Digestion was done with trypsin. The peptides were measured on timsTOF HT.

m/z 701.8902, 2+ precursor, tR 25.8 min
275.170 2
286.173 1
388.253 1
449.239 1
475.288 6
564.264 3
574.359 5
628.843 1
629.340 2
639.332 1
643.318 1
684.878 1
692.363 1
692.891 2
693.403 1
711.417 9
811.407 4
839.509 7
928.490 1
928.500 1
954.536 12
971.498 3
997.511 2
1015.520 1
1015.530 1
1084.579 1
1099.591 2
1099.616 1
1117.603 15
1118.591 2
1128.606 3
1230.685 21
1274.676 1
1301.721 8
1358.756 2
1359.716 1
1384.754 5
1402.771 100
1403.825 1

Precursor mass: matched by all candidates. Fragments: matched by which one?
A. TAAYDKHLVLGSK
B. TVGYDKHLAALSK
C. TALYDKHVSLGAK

C - TALYDKHVSLGAK. Matches among the b and y ions: 3 for A, 2 for B and 17 for C.

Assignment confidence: very high, 99%
Assignments:
275.17	y3
286.17	b3
388.25	y4
449.24	b4
475.29	y5
564.26	b5
574.36	y6
692.36	b6
693.40	y7-18
711.42	y7
811.41	b7-18
839.51	y8
928.49	b8
954.54	y9
997.51	b9-18
1015.52	b9
1099.59	y10-18
1117.60	y10
1128.61	b10
1230.69	y11
1301.72	y12
1402.77	prec